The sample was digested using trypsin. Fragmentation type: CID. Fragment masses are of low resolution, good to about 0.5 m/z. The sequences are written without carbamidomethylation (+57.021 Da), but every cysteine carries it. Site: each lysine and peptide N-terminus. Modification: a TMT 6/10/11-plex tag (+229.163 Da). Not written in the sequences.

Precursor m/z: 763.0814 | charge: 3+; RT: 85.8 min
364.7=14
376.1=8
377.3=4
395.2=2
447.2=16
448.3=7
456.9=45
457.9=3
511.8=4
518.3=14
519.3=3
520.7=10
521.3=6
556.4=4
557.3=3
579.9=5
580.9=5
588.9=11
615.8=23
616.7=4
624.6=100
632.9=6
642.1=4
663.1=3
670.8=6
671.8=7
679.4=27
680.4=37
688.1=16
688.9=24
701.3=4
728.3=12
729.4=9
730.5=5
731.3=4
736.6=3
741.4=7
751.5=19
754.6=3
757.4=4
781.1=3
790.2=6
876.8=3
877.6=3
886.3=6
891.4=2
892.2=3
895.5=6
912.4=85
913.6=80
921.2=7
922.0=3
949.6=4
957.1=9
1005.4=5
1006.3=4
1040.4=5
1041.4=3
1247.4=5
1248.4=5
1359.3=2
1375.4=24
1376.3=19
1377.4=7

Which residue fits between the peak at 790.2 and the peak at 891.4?
Gap 101.2: threonine (T), residue mass 101.0.

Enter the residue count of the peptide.
It has 19 residues.

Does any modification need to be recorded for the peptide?
No modification to report.

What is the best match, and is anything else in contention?
- LSSSADTNGNAQPSPLAAK (high)

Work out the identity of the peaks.
364.7 y5²⁺ | 376.1 y1 | 447.2 y2 | 456.9 y7²⁺ | 518.3 y3 | 519.3 y3 13C | 520.7 y8²⁺ | 556.4 y9²⁺ | 588.9 b10²⁺ | 624.6 b11²⁺ | 679.4 b12-H2O²⁺ | 688.1 b12²⁺ | 728.3 y5 | 790.2 b6 | 891.4 b7 | 912.4 y7 | 1005.4 b8 | 1247.4 b11 | 1248.4 b11 13C

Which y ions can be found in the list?
y1, y2, y3, y5, y7, y8 and y9.

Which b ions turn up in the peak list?
b6, b7, b8, b10, b11 and b12.

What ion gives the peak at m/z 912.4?
m/z 912.4 corresponds to y7, i.e. the last 7 residues (PSPLAAK), charge 1+.